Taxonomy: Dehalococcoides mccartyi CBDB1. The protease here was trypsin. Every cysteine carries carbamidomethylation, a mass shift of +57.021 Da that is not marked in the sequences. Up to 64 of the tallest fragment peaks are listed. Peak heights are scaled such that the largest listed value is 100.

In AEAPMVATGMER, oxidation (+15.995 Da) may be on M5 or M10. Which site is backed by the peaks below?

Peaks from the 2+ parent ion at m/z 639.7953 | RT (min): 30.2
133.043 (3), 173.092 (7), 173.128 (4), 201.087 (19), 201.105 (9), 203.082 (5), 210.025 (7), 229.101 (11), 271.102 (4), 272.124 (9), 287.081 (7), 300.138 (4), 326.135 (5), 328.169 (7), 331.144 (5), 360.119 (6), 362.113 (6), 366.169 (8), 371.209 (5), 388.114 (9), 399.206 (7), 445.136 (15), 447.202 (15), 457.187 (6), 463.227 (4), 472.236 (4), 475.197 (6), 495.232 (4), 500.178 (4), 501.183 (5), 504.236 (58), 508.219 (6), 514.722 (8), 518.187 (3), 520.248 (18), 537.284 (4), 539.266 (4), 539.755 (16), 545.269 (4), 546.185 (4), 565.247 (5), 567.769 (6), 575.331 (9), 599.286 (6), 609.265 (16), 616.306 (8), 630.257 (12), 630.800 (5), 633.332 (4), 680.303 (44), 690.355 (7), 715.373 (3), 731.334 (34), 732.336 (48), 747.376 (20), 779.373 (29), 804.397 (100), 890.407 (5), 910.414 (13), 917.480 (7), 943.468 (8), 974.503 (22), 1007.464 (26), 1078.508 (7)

There is a fit between y5 at 609.265, y6 at 680.303 and y7 at 779.373 and M10, and none between y5 at 609.265, y6 at 680.303 and y7 at 779.373 and M5. The modification resides on M10; written in full, AEAPMVATGM[Oxidation]ER.

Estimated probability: 99%
Marked peaks: y4 (508.219); y5 +T (609.265); y6 +A (680.303); y7 +V (779.373); y8 +M (910.414); y9 +P (1007.464); y9^2+ (504.236); y10 +A (1078.508); y10^2+ (539.755); b2 +AE (201.087); b3 +A (272.124); b6 +PMV (599.286); y5-CH4SO (545.269); y6-CH4SO (616.306); y7-CH4SO (715.373); y9-CH4SO (943.468); y9-CH4SO^2+ (472.236); y9-H2O^2+ (495.232); a2 (173.092); internal-APM (300.138); internal-PMV (328.169); internal-APMV (399.206)